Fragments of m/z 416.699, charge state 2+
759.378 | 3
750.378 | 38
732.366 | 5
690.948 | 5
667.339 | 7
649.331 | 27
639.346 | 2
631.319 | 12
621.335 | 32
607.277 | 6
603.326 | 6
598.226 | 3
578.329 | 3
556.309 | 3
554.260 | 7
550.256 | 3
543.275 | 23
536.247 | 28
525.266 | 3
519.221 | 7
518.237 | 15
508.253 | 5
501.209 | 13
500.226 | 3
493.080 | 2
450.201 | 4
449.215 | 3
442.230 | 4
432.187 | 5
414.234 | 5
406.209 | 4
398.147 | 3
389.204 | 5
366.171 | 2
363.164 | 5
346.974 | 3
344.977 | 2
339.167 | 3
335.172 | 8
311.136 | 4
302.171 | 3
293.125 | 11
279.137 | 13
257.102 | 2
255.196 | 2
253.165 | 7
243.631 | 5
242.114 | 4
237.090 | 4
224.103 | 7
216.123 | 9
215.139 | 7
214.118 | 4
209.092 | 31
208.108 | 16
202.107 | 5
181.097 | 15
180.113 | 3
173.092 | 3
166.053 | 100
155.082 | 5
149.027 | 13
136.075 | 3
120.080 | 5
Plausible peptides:
#1 QPGPSSLM(+15.99): 0.99
PTMs: oxidation on M8 | Chemical formula: C34H57N9O13S | Monoisotopic mass: 831.3797 Da | Matched intensity: 52% | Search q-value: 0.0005 | Measured neutral mass: 831.383 Da | Order not fixed by the main ion series: Q1-P2, P4-S5
Explained peaks:
155.082	internal PG
166.053	y1
208.108	b2-H2O
209.092	b2-NH3
215.139	y2-CH4SO
224.103	internal GPS-H2O
242.114	internal GPS
279.137	y2
302.171	y3-CH4SO
339.167	internal PGPS
363.164	b4-NH3
366.171	y3
389.204	y4-CH4SO
449.215	b5-H2O
450.201	b5-NH3
536.247	b6-H2O
543.275	y6-CH4SO
550.256	y5
554.260	b6
607.277	y6
639.346	a7
649.331	b7-H2O
667.339	b7

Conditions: The material is from Homo sapiens. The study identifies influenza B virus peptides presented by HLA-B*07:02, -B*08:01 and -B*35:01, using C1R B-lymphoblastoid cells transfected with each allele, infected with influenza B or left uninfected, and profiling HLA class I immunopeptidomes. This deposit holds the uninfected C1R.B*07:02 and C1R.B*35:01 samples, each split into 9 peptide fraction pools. Sample conditions: strain: C1R.B*35:01; material: B-lymphoblastoid cells; genotype: transfected with HLA-B*35:01; treatment: uninfected; extract: HLA class I peptides immunopurified with W6/32 antibody; fraction: pool 4. Prep note: protease digestion skipped. Run on Q Exactive.